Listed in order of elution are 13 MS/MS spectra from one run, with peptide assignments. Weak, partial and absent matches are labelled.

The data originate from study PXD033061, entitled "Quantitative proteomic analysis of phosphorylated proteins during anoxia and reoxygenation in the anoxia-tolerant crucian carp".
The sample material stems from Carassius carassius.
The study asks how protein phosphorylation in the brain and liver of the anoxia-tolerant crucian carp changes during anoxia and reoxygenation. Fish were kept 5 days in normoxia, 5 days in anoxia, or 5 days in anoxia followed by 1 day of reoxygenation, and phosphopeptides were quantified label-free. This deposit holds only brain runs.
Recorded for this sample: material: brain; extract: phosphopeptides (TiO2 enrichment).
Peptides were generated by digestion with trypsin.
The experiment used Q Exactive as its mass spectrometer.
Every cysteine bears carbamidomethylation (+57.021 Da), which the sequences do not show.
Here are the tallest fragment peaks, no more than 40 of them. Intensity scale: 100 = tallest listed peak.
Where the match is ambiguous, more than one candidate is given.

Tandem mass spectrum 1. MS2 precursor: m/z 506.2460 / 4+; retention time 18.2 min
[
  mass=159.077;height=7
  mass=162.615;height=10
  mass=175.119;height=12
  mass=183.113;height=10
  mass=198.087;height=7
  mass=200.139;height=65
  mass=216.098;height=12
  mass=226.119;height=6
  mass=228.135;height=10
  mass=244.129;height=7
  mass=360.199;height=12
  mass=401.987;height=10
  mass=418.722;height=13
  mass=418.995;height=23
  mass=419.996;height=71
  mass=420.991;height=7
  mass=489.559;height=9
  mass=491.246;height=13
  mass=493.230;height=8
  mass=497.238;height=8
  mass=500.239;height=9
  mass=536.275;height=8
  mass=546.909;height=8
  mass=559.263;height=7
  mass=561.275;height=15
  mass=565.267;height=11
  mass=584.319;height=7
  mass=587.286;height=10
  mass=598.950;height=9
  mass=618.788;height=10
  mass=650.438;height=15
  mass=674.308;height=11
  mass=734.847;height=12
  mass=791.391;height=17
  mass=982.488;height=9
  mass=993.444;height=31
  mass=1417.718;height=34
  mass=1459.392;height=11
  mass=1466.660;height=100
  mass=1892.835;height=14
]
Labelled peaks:
* 1466.660 = y14
* 200.139 = a2
* 993.444 = y10
* 791.391 = y8
* 561.275 = y11(2+)
* 491.246 = y5
* 216.098 = int(TGG)
* 674.308 = y13-H2O(2+)
* 565.267 = y17(3+)
* 228.135 = b2
* 618.788 = y12(2+)
* 489.559 = y14(3+)
* 598.950 = y18(3+)
* 159.077 = int(TG)
* 244.129 = int(DK)
* 198.087 = int(TGG-H2O)
Candidate: NLTGGLTEDKSDGDKSDAAK (0.90)
Mods: none
Calculated mass: 2020.9549 Da

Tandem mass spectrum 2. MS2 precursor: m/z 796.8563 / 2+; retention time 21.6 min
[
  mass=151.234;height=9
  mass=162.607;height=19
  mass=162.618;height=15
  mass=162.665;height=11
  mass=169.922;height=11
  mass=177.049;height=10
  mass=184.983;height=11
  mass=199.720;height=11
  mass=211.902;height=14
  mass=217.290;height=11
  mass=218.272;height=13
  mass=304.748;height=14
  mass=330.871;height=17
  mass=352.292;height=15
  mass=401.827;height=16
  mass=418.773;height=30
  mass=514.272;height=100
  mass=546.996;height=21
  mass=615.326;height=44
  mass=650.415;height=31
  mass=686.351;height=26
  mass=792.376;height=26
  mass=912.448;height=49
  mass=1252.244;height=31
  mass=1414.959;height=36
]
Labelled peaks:
* 514.272 = b5
* 912.448 = y8
* 615.326 = y5
* 686.351 = y6
Candidate: QIASNS(+79.97)PEATPQNR (0.65) / QIAS(+79.97)NSPEATPQNR (0.25)

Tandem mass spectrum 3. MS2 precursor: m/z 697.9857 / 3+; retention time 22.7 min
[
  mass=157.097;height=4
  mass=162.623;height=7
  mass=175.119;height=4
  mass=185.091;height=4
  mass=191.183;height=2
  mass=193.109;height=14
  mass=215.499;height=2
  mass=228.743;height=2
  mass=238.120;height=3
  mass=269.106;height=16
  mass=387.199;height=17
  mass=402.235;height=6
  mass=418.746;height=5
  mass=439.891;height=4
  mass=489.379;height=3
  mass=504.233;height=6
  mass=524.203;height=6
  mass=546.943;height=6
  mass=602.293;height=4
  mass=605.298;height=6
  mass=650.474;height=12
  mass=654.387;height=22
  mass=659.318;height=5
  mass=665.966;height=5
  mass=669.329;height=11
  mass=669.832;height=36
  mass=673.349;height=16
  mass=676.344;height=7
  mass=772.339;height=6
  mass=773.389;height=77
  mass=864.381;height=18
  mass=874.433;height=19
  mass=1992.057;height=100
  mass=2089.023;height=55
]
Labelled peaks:
* 773.389 = y7
* 874.433 = y8
* 387.199 = y7(2+)
* 676.344 = y6
* 504.233 = b10-H3PO4(2+)
* 605.298 = y5
* 659.318 = y6-NH3
* 175.119 = y1
* 185.091 = b2
* 157.097 = a2
Candidate: SPPREGS(+79.97)QGELTPANSQTR (0.60) / S(+79.97)PPREGSQGELTPANSQTR (0.30)

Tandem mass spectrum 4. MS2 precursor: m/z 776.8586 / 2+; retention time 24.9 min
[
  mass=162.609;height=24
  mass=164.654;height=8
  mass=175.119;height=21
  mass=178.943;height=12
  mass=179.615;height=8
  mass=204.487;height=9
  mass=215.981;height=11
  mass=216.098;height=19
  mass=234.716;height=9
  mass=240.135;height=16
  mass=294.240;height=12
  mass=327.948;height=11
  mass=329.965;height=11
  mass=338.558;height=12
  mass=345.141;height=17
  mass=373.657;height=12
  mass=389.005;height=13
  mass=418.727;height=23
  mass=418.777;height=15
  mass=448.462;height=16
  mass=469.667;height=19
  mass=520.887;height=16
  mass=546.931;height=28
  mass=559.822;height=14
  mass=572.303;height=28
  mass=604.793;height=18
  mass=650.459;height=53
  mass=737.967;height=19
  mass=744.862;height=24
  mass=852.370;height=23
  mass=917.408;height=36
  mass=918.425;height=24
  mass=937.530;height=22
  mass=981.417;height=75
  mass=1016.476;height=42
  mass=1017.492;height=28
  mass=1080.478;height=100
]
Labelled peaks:
* 1080.478 = y9
* 981.417 = y8
* 572.303 = b5
* 744.862 = precursor-CH4SO(2+)
* 852.370 = y7
* 175.119 = y1
* 216.098 = b2
* 604.793 = y10(2+)
* 345.141 = b3
Candidate: TNEKVEMM(+15.99)GLNDR (0.60) / TNEKVEM(+15.99)MGLNDR (0.35)

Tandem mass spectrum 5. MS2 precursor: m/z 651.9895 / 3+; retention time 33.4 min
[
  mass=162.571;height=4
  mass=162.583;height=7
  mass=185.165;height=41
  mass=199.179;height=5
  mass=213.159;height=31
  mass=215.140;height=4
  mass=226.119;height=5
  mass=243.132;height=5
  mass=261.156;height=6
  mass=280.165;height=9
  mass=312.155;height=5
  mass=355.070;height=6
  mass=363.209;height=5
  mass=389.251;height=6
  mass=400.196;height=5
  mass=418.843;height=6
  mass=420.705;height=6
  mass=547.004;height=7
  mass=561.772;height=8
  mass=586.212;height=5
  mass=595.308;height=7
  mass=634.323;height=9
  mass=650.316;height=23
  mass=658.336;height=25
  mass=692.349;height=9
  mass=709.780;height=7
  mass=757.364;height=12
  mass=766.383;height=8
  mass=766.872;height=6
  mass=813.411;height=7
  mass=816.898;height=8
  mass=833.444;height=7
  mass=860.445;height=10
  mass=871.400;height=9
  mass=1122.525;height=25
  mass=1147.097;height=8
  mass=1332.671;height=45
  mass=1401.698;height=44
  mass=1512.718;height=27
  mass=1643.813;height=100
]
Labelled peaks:
* 1643.813 = y15-H3PO4
* 1332.671 = y12
* 1401.698 = y13-H3PO4
* 185.165 = a2
* 213.159 = b2
* 1122.525 = y10
* 871.400 = y15(2+)
* 561.772 = y10(2+)
* 833.444 = y7
* 261.156 = y2
* 389.251 = y3
* 243.132 = int(LE)
* 215.140 = int(LE-CO)
Candidate: VLLES(+79.97)PISSDSNKDKNK (0.90)
Mods: phosphorylation on S5
Calculated mass: 1952.9456 Da

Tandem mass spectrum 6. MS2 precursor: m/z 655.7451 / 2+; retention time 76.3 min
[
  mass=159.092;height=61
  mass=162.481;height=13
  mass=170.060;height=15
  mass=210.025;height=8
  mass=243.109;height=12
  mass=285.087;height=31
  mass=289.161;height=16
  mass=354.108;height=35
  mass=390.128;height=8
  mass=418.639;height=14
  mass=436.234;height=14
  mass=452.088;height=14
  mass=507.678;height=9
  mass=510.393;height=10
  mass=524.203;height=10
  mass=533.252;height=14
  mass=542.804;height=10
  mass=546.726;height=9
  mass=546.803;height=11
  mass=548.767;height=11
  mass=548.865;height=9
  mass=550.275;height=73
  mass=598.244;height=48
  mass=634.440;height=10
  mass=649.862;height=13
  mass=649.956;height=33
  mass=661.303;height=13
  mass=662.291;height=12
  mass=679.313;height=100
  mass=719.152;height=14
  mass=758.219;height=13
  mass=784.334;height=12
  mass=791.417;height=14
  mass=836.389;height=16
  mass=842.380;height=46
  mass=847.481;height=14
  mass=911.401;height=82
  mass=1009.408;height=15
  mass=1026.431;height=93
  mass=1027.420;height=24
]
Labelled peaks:
* 679.313 = y5
* 1026.431 = y8-H3PO4
* 911.401 = y7-H3PO4
* 550.275 = y4
* 159.092 = W immonium
* 842.380 = y6
* 289.161 = y2
* 436.234 = y3
* 533.252 = y4-NH3
* 661.303 = y5-H2O
* 662.291 = y5-NH3
Candidate: WDS(+79.97)YENFNR (0.99)
Mods: phosphorylation on S3
Calculated mass: 1309.4765 Da

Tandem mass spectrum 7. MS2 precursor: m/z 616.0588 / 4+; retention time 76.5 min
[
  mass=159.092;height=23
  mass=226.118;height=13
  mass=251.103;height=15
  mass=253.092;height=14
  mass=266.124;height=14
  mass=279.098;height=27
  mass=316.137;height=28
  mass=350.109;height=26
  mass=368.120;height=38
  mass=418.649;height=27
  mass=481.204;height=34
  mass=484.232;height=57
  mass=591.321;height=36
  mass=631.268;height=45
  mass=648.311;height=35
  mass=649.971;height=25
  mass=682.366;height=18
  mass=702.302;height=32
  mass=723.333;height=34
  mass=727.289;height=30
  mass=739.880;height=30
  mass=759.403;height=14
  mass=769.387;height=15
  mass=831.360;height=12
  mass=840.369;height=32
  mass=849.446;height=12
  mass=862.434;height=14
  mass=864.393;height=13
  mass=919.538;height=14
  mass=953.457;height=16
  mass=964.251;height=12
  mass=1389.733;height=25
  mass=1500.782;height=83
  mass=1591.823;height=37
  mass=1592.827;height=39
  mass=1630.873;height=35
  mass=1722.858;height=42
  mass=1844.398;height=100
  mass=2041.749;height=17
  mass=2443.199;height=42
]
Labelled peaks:
* 1500.782 = y12-NH3
* 484.232 = b4
* 631.268 = b5
* 1630.873 = y13
* 702.302 = b6
* 316.137 = b5(2+)
* 1389.733 = y11
* 159.092 = W immonium
* 759.403 = y12(2+)
* 266.124 = b2
Candidate: HQAFM(+15.99)AELQSNKEWLDKIEK (0.90)
Mods: oxidation on M5
Calculated mass: 2460.2107 Da

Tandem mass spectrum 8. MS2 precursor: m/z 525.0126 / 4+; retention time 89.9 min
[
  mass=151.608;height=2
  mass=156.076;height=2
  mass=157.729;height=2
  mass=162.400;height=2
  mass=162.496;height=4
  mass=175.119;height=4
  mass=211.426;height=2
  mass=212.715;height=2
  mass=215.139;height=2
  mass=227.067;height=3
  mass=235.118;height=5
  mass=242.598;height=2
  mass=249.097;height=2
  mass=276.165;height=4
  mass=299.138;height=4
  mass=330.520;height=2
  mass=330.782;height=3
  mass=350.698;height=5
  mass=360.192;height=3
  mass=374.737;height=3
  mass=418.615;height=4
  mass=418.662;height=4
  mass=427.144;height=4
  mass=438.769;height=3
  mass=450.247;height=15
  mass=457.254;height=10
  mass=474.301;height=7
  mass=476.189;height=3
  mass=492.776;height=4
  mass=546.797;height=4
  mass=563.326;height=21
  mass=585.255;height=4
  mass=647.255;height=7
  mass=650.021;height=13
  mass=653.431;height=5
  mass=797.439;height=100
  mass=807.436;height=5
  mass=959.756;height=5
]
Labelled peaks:
* 797.439 = y6
* 563.326 = y4
* 450.247 = y3
* 647.255 = b5
* 350.698 = y5(2+)
* 235.118 = int(PH)
* 175.119 = y1
* 585.255 = b9-H2O(2+)
* 227.067 = b2-NH3
* 215.139 = int(TL)
Candidate: DQHEHYYTLIPHIFQR (0.90)
Mods: none
Calculated mass: 2096.0228 Da

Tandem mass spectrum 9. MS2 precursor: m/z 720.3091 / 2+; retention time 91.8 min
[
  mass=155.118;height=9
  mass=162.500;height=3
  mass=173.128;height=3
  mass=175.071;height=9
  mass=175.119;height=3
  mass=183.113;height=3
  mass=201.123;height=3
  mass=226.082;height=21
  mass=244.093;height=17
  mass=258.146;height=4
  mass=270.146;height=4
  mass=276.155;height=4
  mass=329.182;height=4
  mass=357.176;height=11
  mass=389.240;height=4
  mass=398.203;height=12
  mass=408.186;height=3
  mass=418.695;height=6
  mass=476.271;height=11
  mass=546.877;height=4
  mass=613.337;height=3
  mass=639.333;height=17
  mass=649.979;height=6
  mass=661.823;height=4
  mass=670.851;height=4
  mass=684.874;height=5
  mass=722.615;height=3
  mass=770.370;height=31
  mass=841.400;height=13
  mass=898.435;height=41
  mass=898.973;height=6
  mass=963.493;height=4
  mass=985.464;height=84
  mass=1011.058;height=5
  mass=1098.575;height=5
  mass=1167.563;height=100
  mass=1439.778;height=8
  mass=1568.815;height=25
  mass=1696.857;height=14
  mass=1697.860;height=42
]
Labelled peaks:
* 1167.563 = y11-H3PO4
* 985.464 = y9
* 898.435 = y8
* 770.370 = y6
* 639.333 = y5
* 244.093 = b3-H3PO4
* 357.176 = b4-H3PO4
* 476.271 = y4
* 175.071 = b2
* 389.240 = y3
* 258.146 = y2-H2O
* 329.182 = int(ISGA)
* 276.155 = y2
* 183.113 = int(IS-H2O)
* 173.128 = int(IS-CO)
* 201.123 = int(IS)
Candidate: SSS(+79.97)ISGAMYSLEK (0.95)
Mods: phosphorylation on S3
Calculated mass: 1438.6051 Da

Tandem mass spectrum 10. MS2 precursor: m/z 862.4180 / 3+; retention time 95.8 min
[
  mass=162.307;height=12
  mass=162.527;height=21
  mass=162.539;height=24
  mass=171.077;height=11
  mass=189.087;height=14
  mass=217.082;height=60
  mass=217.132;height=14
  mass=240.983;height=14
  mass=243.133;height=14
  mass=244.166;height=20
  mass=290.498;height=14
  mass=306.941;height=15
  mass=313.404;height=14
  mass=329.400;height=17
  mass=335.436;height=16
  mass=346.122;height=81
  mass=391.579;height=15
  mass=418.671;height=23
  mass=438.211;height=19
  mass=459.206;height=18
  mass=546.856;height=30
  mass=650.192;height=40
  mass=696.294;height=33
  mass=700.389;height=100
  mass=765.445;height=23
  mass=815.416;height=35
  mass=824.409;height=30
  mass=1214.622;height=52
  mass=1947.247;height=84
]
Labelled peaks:
* 700.389 = b6
* 346.122 = b3
* 217.082 = b2
* 1214.622 = b11
* 696.294 = y6
* 244.166 = y2
* 459.206 = b4
* 243.133 = int(EL)
* 189.087 = a2
Candidate: SEELKLGLETNPFTDSKSPTS(+79.97)PK (0.45) / SEELKLGLETNPFTDSKS(+79.97)PTSPK (0.35) / SEELKLGLETNPFTDSKSPT(+79.97)SPK (0.05)

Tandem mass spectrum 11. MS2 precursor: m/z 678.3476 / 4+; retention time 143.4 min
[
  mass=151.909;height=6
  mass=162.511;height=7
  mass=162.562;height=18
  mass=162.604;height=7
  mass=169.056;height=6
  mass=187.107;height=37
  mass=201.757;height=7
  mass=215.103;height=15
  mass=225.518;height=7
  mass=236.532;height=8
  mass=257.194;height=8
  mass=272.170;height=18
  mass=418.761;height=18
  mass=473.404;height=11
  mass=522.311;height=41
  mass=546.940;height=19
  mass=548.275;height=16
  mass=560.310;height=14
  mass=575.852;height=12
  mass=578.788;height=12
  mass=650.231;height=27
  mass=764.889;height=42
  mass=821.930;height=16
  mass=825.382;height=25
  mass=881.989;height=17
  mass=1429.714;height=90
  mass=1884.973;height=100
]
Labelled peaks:
* 1429.714 = y12
* 764.889 = y13(2+)
* 522.311 = y4
* 187.107 = a2
* 825.382 = b7
* 272.170 = y2
* 215.103 = b2
* 578.788 = y9(2+)
Candidate: DVLSCHIPFLVSSVEDFKDHIPR (0.90)
Mods: only the fixed ones
Calculated mass: 2709.3585 Da

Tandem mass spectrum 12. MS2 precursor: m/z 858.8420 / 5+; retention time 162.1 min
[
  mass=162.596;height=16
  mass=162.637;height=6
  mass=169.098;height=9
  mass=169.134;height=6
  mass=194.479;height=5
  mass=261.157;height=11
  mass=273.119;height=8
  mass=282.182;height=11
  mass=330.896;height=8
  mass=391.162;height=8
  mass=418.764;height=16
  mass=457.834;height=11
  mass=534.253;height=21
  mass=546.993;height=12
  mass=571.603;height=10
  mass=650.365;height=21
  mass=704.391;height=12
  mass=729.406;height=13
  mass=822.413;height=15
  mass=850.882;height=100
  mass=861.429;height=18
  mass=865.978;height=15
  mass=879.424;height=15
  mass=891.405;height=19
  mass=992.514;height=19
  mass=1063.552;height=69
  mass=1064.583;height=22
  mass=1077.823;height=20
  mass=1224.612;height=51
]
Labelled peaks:
* 1063.552 = b10
* 1224.612 = y21(2+)
* 534.253 = y5
* 992.514 = b9
* 891.405 = y8
* 861.429 = b8-H2O
* 879.424 = b8
* 729.406 = b14(2+)
* 282.182 = int(IAP)
* 261.157 = y2
* 169.098 = int(AP)
* 273.119 = int(SQG)
* 391.162 = int(DQF)
Candidate: AVEHVNQTIAPALISQGIPVVEQEKIDQFMLELDGTDNK (0.60) / something else (0.40)

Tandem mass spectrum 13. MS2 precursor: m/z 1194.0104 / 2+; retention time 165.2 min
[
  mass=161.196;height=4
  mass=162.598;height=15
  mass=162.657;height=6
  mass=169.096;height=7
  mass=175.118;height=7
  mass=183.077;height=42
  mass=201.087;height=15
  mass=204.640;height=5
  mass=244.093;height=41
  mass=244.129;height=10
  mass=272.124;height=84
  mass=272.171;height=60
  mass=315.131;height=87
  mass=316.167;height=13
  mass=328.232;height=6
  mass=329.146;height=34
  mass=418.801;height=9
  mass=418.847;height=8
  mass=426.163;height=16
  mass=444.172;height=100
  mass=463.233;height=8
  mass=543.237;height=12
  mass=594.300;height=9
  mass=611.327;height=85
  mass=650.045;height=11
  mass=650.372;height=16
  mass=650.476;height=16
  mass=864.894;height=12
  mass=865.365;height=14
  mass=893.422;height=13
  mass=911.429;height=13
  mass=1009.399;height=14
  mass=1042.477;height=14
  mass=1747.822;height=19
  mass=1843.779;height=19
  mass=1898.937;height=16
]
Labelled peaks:
* 444.172 = b5
* 315.131 = int(AAGD)
* 611.327 = y5
* 272.124 = b3
* 272.171 = y2
* 183.077 = b2-H2O
* 244.093 = int(AGD)
* 329.146 = b4
* 426.163 = b5-H2O
* 201.087 = b2
* 1009.399 = y9
* 865.365 = y7
* 1042.477 = y10-H3PO4
* 911.429 = y9-H3PO4
* 316.167 = int(PAF)
* 543.237 = b6
* 244.129 = a3
* 594.300 = y5-NH3
* 463.233 = int(PAFF)
* 175.118 = y1
* 169.096 = int(PA)
Candidate: (+42.01)-SAAGDVPAFFQNMGSSS(+79.97)PNQPR (0.80) / (+42.01)-SAAGDVPAFFQNMGSS(+79.97)SPNQPR (0.10) / (+42.01)-SAAGDVPAFFQNMGS(+79.97)SSPNQPR (0.05)